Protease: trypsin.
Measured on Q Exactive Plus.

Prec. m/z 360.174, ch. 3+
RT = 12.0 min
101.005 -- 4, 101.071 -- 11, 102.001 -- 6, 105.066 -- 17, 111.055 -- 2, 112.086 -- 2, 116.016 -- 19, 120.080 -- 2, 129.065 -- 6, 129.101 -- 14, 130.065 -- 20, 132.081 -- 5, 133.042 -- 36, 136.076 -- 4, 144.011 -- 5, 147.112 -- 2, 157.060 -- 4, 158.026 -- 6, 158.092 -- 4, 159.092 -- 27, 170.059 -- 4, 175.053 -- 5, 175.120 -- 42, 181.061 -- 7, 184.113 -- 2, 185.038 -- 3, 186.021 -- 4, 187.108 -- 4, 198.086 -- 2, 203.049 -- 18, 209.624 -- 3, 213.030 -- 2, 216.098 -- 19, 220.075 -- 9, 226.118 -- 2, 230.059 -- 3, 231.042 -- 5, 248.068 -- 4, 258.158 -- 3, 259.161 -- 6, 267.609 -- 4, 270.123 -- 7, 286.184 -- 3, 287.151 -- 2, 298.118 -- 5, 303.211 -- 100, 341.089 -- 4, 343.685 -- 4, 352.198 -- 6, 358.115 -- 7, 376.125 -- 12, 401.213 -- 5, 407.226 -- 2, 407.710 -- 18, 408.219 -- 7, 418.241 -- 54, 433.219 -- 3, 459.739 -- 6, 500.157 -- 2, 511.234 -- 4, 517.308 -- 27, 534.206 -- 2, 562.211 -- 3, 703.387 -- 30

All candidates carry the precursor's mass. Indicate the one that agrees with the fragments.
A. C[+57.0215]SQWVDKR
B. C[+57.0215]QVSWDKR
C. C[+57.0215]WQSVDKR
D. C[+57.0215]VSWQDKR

Answer: A, C[+57.0215]SQWVDKR. For the b and y ions, the match counts are 12 for A, 5 for B, 8 for C and 5 for D.

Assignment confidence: confident, 99%
Fragment annotation: 175.120 (y(1)); 303.211 (y(2)); 418.241 (y(3)); 209.624 (y(3)^2); 517.308 (y(4)); 259.161 (y(4)^2); 703.387 (y(5)); 352.198 (y(5)^2); 459.739 (y(7)^2); 248.068 (b(2)); 376.125 (b(3)); 562.211 (b(4)); 158.092 (y(1)-NH3); 286.184 (y(2)-NH3); 401.213 (y(3)-NH3); 343.685 (y(5)-NH3^2); 407.226 (y(6)-H2O^2); 407.710 (y(6)-NH3^2); 230.059 (b(2)-H2O); 358.115 (b(3)-H2O); 133.042 (a(1)); 220.075 (a(2)); 198.086 (internal-SQ-H2O); 216.098 (internal-SQ); 101.071 (imm(Q)); 112.086 (imm(R-NH3)); 159.092 (imm(W))